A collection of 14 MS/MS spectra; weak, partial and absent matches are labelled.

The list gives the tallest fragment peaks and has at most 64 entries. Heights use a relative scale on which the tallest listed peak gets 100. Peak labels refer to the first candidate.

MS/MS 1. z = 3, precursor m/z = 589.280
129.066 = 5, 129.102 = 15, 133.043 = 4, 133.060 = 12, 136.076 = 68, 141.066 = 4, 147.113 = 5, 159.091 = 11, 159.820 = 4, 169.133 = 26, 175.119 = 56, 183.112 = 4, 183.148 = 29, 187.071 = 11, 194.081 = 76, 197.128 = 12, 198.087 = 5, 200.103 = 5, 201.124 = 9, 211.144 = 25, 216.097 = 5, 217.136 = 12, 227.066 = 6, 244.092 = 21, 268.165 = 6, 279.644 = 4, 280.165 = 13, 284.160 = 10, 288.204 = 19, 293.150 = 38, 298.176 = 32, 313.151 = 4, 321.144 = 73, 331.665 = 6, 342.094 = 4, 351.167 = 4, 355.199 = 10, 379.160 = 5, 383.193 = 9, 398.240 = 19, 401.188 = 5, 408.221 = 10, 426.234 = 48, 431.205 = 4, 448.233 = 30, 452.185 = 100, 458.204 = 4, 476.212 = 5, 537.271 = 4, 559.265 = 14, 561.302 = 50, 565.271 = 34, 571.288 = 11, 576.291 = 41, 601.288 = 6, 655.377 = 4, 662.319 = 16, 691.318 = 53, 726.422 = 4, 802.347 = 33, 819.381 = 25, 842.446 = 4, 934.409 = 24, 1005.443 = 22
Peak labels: {"452.185": "b3", "136.076": "imm. Y", "175.119": "y1", "691.318": "y5", "576.291": "y4", "565.271": "b4", "802.347": "y6-NH3", "448.233": "y3", "183.148": "int LP-CO", "169.133": "int PV-CO", "211.144": "int LP", "819.381": "y6", "934.409": "y7", "1005.443": "y8", "244.092": "int DQ", "288.204": "y2", "662.319": "b5", "559.265": "y4-NH3", "197.128": "int PV", "187.071": "int AD", "383.193": "int PVAD", "601.288": "y10^2+", "268.165": "int PVA", "216.097": "int DQ-CO", "401.188": "y6-H2O^2+", "133.043": "imm. C(cam)", "537.271": "a4", "431.205": "y3-NH3"}
Possible sequences:
1. (+42.01)-YVM(+15.99)LPVADQDQC(+57.02)IR - good, 90%
Mods: acetylation on the N-terminus, oxidation on M3 and carbamidomethylation on C12
Monoisotopic mass: 1764.8175 Da
Intensity explained: 57%
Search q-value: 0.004
Neutral mass: 1764.818 Da
Order not fixed by the main ion series: Y1-M3

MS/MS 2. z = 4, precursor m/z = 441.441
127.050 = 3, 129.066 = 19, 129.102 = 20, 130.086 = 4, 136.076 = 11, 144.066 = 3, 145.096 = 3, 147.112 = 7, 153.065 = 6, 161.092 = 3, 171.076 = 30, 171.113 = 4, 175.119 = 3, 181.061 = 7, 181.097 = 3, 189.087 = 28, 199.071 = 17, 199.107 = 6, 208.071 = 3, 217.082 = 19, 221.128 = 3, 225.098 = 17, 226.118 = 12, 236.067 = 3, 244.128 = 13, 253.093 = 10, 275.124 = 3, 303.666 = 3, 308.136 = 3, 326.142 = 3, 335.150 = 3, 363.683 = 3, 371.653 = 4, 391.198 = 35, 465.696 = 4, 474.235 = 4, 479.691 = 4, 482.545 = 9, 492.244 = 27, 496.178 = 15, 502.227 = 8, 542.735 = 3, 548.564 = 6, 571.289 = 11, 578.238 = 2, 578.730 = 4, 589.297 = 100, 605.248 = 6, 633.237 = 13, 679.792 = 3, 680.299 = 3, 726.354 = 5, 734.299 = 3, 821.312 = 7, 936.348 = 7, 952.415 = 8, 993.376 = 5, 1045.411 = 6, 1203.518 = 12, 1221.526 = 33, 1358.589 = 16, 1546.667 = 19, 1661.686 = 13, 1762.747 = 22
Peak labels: {"589.297": "y5", "391.198": "y3", "1221.526": "y10", "189.087": "a2", "492.244": "y4", "1762.747": "p", "129.102": "y1-H2O", "217.082": "b2", "1546.667": "y13", "199.071": "b2-H2O", "225.098": "int SH", "1358.589": "y11", "496.178": "int HDQD", "244.128": "y2", "1661.686": "y14", "226.118": "y2-H2O", "1203.518": "y10-H2O", "571.289": "y5-H2O", "253.093": "int HD", "482.545": "y12^3+", "952.415": "y8-NH3", "147.112": "y1", "199.107": "int PT", "726.354": "y6", "171.113": "int PT-CO", "474.235": "y4-H2O", "130.086": "y1-NH3", "578.730": "b10-H2O^2+", "181.097": "int PT-H2O", "275.124": "int HH", "542.735": "y9^2+", "363.683": "y6^2+", "680.299": "y11^2+ isotope", "679.792": "y11^2+"}
Possible sequences:
1. TDTSHHDQDHPTFN(-17.03)K - fair, 75%
Neutral mass: 1761.735 Da

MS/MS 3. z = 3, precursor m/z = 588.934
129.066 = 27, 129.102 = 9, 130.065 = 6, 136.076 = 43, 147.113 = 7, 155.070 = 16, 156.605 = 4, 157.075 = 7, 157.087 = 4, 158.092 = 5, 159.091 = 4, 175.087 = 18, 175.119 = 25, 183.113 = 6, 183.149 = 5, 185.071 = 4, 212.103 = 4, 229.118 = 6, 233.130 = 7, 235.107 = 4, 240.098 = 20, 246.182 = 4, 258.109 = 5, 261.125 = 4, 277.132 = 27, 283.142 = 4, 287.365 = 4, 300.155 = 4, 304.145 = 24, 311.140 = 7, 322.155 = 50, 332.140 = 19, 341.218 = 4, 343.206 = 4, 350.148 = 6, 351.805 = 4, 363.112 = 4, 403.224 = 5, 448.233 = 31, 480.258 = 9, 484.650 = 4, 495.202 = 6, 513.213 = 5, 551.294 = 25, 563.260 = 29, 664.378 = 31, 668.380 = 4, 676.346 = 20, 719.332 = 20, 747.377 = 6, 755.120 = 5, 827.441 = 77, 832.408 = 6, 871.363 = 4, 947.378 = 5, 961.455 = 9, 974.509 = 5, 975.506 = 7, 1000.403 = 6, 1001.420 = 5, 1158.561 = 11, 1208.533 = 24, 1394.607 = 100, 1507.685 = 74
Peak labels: {"1394.607": "y11", "1507.685": "y12", "136.076": "imm. Y", "448.233": "y3", "563.260": "y4", "175.119": "y1", "1208.533": "y9", "676.346": "y5", "240.098": "b2-H2O", "311.140": "int FY", "229.118": "int LD", "747.377": "y6", "1000.403": "b8-H2O", "158.092": "y1-NH3", "258.109": "b2", "283.142": "int FY-CO", "300.155": "int LGE"}
Possible sequences:
1. EQLGEFYEALDC(+57.02)LR + a sodium ion in place of a proton (+21.982 Da) (site open) - good, 90%
Neutral mass: 1763.780 Da

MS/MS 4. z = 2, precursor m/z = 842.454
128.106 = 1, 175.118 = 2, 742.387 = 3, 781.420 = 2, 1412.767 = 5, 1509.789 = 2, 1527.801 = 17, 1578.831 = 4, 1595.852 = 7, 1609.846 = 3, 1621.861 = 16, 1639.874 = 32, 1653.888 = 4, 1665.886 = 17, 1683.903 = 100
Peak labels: {"1683.903": "p", "1527.801": "y14", "1509.789": "b14", "781.420": "b6", "175.118": "y1"}
Possible sequences:
1. RIPIE(+57.02)DGSGEVVLSR - speculative, 15%
2. RIPIED(+57.02)GSGEVVLSR - speculative, 10%
3. RIPIEDGSGE(+57.02)VVLSR - speculative, 10%
The site of the modification is ambiguous.
Neutral mass: 1682.893 Da

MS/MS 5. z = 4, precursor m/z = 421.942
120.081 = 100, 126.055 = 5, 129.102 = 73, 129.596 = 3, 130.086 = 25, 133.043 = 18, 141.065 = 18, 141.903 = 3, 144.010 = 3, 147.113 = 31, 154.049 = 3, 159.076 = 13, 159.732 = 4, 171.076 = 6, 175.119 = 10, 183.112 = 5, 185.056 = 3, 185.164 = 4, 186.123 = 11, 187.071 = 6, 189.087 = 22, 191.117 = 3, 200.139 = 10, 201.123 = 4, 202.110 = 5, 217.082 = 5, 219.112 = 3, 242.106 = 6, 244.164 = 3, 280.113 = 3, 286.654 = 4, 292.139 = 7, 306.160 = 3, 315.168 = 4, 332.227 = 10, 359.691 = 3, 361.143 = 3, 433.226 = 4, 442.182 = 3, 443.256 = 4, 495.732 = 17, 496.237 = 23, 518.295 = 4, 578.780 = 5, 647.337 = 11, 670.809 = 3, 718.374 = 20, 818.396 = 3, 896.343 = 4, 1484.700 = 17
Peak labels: {"120.081": "imm. F", "129.102": "y1-H2O", "147.113": "y1", "130.086": "y1-NH3", "718.374": "y6", "133.043": "imm. C(cam)", "159.076": "a2", "186.123": "int GK", "647.337": "y5", "332.227": "y3", "187.071": "b2", "315.168": "y5-H2O^2+", "518.295": "y4", "433.226": "y7^2+", "359.691": "y6^2+", "219.112": "int FA", "191.117": "int FA-CO", "129.596": "y2-NH3^2+"}
Possible sequences:
1. ADDKETC(+57.02)FAEE(+57.02)GKK - tentative, 45%
2. ADDKETC(+57.02)FAEEGK(+57.02)K - speculative, 25%
3. ADDKETC(+57.02)FAE(+57.02)EGKK - speculative, 5%
The site of the modification is ambiguous.
Neutral mass: 1683.739 Da

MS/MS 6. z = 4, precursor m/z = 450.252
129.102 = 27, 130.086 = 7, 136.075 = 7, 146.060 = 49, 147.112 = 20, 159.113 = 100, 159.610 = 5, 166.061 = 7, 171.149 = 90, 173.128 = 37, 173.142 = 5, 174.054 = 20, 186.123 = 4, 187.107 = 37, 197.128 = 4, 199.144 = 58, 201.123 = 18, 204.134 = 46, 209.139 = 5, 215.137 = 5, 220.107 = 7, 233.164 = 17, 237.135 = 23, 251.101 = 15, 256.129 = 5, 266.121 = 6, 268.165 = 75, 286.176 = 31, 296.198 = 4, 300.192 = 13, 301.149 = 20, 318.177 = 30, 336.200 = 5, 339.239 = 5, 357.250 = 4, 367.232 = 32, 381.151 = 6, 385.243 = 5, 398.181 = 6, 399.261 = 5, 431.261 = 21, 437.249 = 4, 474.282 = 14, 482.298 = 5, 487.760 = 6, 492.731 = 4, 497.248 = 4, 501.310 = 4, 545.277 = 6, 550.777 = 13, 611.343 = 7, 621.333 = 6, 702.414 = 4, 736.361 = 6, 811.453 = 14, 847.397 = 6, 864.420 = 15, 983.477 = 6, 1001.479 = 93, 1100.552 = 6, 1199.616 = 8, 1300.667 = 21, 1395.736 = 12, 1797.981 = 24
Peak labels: {"1001.479": "y8", "171.149": "a2", "268.165": "b3-H2O", "199.144": "b2", "204.134": "y2", "187.107": "y2-NH3", "173.128": "int TV-CO", "367.232": "b4-H2O", "286.176": "b3", "318.177": "y3", "129.102": "y1-H2O", "1797.981": "p", "237.135": "int VH", "431.261": "y4", "1300.667": "y11", "301.149": "y3-NH3", "147.112": "y1", "201.123": "int TV", "864.420": "y7", "550.777": "y9^2+", "300.192": "int SVL", "1395.736": "y12-H2O", "1199.616": "y10", "130.086": "y1-NH3", "736.361": "y6", "381.151": "int HQD", "847.397": "y7-NH3", "621.333": "y5", "1100.552": "y9", "209.139": "int VH-CO", "399.261": "int VSVL", "385.243": "b4", "336.200": "int VVH", "215.137": "int LT", "357.250": "a4", "186.123": "y2-H2O", "492.731": "y8-NH3^2+", "197.128": "int LT-H2O", "437.249": "int TVVH"}
Possible sequences:
1. VVSVLTVVHQDW(+3.99)LNGK - good, 90%
Mods: oxidation to kynurenine on W12
Monoisotopic mass: 1796.9785 Da
Intensity explained: 72%
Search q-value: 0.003
Neutral mass: 1796.979 Da
Order not fixed by the main ion series: none

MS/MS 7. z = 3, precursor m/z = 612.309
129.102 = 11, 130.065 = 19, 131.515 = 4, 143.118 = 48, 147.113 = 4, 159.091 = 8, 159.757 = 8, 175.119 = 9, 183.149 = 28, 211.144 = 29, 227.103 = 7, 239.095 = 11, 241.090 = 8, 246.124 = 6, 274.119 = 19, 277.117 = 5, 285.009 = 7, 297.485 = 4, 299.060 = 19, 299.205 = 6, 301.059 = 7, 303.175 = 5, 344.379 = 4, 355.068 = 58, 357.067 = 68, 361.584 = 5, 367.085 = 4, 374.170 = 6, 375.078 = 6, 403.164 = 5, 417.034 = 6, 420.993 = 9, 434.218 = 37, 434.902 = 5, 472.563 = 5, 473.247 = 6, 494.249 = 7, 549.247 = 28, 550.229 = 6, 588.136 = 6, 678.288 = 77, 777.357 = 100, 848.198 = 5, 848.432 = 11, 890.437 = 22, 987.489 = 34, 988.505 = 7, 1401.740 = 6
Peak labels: {"777.357": "y6", "678.288": "y5", "143.118": "a1", "434.218": "y3", "987.489": "y8", "211.144": "int PL", "183.149": "int PL-CO", "549.247": "y4", "890.437": "y7", "274.119": "int SW", "848.432": "b6", "175.119": "y1", "159.091": "imm. W", "227.103": "int EP", "494.249": "y8^2+", "550.229": "int SWFE", "246.124": "int SW-CO", "299.205": "b2", "473.247": "b7^2+", "374.170": "int FEP", "303.175": "y2", "277.117": "int FE"}
Possible sequences:
1. (+57.02)-LKSWFEPLVEDMQR - tentative, 40%
2. LK(+57.02)SWFEPLVEDMQR - speculative, 30%
The site of the modification is ambiguous.
Neutral mass: 1833.905 Da

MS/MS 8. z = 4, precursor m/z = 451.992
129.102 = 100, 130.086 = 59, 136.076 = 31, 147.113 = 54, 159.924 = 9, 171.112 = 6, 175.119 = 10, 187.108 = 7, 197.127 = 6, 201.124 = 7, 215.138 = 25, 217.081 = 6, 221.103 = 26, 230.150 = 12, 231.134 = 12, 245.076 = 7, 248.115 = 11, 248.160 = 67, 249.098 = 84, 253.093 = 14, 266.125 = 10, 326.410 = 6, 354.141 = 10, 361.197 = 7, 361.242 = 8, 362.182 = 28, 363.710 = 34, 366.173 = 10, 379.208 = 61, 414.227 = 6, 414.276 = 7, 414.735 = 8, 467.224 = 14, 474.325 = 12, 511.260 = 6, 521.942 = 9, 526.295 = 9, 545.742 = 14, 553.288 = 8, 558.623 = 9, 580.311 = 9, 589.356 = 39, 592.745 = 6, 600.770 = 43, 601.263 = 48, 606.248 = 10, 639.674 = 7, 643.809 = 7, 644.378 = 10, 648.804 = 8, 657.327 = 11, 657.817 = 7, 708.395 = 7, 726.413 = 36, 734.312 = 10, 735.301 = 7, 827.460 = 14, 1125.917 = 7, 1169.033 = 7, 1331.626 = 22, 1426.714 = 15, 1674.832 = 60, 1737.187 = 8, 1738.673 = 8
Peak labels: {"129.102": "y1-H2O", "248.160": "y2", "379.208": "b3", "1674.832": "y14-NH3", "130.086": "y1-NH3", "147.113": "y1", "589.356": "y5", "726.413": "y6", "363.710": "y6^2+", "362.182": "b3-NH3", "215.138": "int LT", "1331.626": "b11", "1426.714": "y12", "253.093": "int HD", "467.224": "int LTHD", "827.460": "y7", "474.325": "y4", "231.134": "y2-NH3", "230.150": "y2-H2O", "657.327": "y11^2+", "354.141": "int THD", "266.125": "int QH", "521.942": "y13^3+", "526.295": "y9-H2O^2+", "361.242": "y3", "361.197": "b3-H2O", "245.076": "int EN(+0.98)", "708.395": "y6-H2O", "217.081": "int EN(+0.98)-CO", "197.127": "int LT-H2O", "414.227": "y7^2+"}
Possible sequences:
1. LQHLEN(+0.98)ELTHDIITK - good, 95%
Mods: deamidation on N6
Monoisotopic mass: 1803.9367 Da
Intensity explained: 63%
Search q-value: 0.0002
Neutral mass: 1803.939 Da
Order not fixed by the main ion series: L1-Q2, E5-L8

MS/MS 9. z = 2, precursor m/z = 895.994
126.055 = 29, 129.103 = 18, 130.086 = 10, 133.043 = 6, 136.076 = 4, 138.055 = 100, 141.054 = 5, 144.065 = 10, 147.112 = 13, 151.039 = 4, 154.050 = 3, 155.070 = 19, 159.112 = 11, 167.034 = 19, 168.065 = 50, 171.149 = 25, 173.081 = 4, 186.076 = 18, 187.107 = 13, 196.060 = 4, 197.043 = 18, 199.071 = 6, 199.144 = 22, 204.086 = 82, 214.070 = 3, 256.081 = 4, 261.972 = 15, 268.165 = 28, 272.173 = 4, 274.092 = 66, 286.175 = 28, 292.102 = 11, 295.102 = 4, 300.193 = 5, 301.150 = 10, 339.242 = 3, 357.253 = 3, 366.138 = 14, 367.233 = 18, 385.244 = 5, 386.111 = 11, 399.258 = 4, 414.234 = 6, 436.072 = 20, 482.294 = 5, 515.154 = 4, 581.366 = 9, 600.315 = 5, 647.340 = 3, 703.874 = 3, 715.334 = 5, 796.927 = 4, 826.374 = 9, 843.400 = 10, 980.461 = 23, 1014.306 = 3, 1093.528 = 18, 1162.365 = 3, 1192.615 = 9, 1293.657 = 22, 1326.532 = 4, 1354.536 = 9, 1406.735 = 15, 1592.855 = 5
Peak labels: {"286.175": "b3", "268.165": "b3-H2O", "171.149": "a2", "980.461": "y8", "1293.657": "y11", "199.144": "b2", "129.103": "y1-H2O", "1093.528": "y9", "367.233": "b4-H2O", "1406.735": "y12", "187.107": "y2-NH3", "147.112": "y1", "130.086": "y1-NH3", "301.150": "y3", "843.400": "y7", "1192.615": "y10", "581.366": "b6-H2O", "826.374": "y7-NH3", "414.234": "y4", "385.244": "b4", "715.334": "y6", "1592.855": "y14", "600.315": "y5", "300.193": "int SVL", "796.927": "y14^2+", "399.258": "int VSVL", "703.874": "y12^2+", "647.340": "y11^2+"}
Possible sequences:
1. VVSVLTVLHQDWLN(-17.03)GK - tentative, 55%
Neutral mass: 1789.973 Da

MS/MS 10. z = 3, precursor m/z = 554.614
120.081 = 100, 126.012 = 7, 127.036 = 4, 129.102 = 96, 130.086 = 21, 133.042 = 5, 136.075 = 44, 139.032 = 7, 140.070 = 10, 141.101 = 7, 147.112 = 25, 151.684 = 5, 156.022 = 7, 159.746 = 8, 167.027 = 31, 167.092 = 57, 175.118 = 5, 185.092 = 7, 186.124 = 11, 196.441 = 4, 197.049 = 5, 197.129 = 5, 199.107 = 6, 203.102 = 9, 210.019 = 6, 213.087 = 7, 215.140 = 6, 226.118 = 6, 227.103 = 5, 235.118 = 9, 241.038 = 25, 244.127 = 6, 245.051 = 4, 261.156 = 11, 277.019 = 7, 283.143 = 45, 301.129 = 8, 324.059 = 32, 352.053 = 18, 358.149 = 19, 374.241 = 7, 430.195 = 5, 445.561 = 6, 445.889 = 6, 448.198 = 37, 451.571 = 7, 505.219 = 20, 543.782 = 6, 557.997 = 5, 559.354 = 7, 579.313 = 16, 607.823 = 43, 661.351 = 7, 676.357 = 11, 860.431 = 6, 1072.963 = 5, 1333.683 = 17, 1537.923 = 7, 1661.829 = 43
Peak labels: {"120.081": "imm. F", "129.102": "y1-H2O", "283.143": "a2", "136.075": "imm. Y", "1661.829": "p", "147.112": "y1", "130.086": "y1-NH3", "505.219": "b3", "1333.683": "y11-H2O", "579.313": "y10^2+", "261.156": "y2", "676.357": "y11^2+", "559.354": "y5", "374.241": "y3", "244.127": "y2-NH3", "430.195": "int KEDG"}
Possible sequences:
1. FYH(+57.02)PEKEDGKLNK - speculative, 25%
2. FYHPEK(+57.02)EDGKLNK - speculative, 15%
3. FYHPEKE(+57.02)DGKLNK - speculative, 10%
4. FYHPE(+57.02)KEDGKLNK - speculative, 10%
The site of the modification is ambiguous.
Neutral mass: 1660.820 Da

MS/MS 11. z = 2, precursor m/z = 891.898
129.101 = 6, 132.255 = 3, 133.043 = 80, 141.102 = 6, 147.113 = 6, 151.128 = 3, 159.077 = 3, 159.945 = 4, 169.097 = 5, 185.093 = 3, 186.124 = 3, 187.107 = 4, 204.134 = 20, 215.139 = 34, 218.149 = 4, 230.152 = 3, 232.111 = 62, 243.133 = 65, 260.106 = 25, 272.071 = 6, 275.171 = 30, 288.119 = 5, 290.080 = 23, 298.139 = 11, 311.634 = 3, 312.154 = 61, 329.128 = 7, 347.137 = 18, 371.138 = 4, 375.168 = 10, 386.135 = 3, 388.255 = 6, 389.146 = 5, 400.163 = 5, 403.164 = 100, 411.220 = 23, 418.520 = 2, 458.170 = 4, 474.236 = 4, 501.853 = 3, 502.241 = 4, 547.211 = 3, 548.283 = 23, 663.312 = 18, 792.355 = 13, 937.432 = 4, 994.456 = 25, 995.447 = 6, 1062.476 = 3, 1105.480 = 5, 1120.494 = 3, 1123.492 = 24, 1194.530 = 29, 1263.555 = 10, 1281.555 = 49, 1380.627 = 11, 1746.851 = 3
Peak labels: -
Possible sequences: no confident match
Neutral mass: 1781.781 Da

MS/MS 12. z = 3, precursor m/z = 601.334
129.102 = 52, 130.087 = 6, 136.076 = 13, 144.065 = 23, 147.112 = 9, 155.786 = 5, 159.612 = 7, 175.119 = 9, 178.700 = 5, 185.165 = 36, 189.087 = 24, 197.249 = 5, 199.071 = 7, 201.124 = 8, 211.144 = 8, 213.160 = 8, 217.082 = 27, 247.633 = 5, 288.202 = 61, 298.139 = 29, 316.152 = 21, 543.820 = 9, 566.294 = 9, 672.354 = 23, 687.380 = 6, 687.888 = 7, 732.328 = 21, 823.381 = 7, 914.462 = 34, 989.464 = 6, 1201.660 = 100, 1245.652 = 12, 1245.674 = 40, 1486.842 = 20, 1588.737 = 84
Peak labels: {"129.102": "y1-H2O", "1245.674": "y11", "298.139": "y2", "217.082": "b2", "189.087": "a2", "316.152": "b3", "1486.842": "y13", "147.112": "y1", "566.294": "y10-NH3^2+", "199.071": "b2-H2O", "687.888": "b13-NH3^2+", "823.381": "y7", "687.380": "y12^2+", "130.087": "y1-NH3"}
Possible sequences:
1. DTVIKPLLVEPEGLEK, carrying a sodium ion in place of a proton (+21.982 Da) at an undetermined site - tentative, 40%
Neutral mass: 1800.980 Da

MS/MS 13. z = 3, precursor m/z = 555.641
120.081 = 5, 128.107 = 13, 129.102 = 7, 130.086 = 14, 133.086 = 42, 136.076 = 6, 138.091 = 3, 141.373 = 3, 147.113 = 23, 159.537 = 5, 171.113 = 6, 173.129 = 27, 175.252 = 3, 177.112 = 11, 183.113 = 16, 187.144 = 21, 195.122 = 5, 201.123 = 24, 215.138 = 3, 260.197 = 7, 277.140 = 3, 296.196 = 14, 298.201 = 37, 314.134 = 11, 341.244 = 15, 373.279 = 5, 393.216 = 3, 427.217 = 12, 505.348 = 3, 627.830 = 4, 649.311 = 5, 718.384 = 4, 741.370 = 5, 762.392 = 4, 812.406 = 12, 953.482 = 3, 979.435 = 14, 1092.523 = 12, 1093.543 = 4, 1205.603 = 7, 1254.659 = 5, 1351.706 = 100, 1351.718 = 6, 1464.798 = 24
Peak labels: {"1351.706": "y13", "173.129": "a2", "201.123": "b2", "1464.798": "y14", "147.113": "y1", "187.144": "y3^2+", "183.113": "b2-H2O", "130.086": "y1-NH3", "296.196": "b3-H2O", "812.406": "y8", "427.217": "int IPTD", "314.134": "int PTD", "129.102": "y1-H2O", "260.197": "y2", "1254.659": "y12", "741.370": "y7", "373.279": "y3", "627.830": "y12^2+", "215.138": "int TI"}
Possible sequences:
1. VTIPTDLIASSGDIIK, carrying a sodium ion in place of a proton (+21.982 Da) at an undetermined site - good, 90%
Neutral mass: 1663.901 Da

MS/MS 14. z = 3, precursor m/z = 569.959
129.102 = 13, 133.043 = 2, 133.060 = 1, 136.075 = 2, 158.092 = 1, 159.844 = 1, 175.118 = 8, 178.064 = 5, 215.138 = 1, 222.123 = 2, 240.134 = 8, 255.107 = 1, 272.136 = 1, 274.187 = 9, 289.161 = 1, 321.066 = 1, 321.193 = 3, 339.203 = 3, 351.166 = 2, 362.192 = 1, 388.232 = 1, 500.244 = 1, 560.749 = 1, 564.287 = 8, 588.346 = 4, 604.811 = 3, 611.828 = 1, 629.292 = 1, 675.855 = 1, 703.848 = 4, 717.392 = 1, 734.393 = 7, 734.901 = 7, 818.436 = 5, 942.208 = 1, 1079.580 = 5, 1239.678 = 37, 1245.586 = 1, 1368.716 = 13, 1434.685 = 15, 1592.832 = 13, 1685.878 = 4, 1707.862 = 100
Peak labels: {"1707.862": "p", "1434.685": "b12", "1592.832": "y13", "274.187": "y2", "175.118": "y1", "564.287": "p-NH3^3+", "1079.580": "y9", "604.811": "y10^2+", "158.092": "y1-NH3", "629.292": "b5", "500.244": "b4", "255.107": "b2-NH3", "289.161": "y5-H2O^2+", "362.192": "y6^2+", "272.136": "b2"}
Possible sequences:
1. DRLDEVKEQVAEVR, carrying a sodium ion in place of a proton (+21.982 Da) at an undetermined site - good, 90%
Neutral mass: 1706.855 Da

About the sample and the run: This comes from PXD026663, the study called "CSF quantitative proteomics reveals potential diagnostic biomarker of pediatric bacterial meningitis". The sample derives from Homo sapiens. The protein sample was treated with trypsin for digestion. The measurements were made on Q Exactive. The software merged each recognised isotope cluster into one peak at charge 1.